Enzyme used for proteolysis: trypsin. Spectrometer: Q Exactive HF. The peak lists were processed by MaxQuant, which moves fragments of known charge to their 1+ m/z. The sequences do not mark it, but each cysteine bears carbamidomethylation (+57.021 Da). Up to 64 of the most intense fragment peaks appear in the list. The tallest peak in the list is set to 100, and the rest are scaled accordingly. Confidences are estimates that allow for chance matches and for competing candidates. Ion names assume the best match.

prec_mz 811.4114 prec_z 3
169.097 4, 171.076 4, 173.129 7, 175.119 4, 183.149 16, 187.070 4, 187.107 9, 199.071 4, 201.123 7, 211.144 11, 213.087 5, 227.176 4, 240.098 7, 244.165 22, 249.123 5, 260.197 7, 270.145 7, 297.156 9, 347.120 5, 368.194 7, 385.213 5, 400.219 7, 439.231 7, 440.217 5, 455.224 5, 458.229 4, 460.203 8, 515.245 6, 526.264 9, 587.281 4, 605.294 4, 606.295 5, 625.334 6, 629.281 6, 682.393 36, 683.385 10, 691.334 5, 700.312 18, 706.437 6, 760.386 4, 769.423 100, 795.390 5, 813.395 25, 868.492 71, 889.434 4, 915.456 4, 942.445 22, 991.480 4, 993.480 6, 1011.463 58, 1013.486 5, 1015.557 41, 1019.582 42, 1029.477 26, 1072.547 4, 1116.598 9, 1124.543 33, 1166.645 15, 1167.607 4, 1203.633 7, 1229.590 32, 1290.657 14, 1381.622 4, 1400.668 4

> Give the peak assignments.
y2 = 244.165; y7 = 682.393; y8 = 769.423; y8^2+ = 385.213; y9 = 868.492; y10 = 1015.557; y11 = 1116.598; y12 = 1203.633; y13 = 1290.657; b2 = 211.144; b6 = 629.281; b7 = 700.312; b8 = 813.395; b9 = 942.445; b10 = 1029.477; b12 = 1229.590; b8-18 = 795.390; b10-18 = 1011.463; b11-18 = 1124.543; a2 = 183.149; internal-PA = 169.097; internal-IS-28 = 173.129; internal-DA = 187.070; internal-VS = 187.107; internal-IS = 201.123; internal-TF = 249.123; internal-PAQ = 297.156; internal-PAQA = 368.194; internal-PAQAA = 439.231

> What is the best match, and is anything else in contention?
PISTDDALESLSSTFVSPAQAAPK [99%]

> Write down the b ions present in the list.
b2, b6, b7, b8, b9, b10 and b12.

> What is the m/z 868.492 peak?
The peak at m/z 868.492 is the ion y9, which here means the last 9 residues (VSPAQAAPK), charge 1+.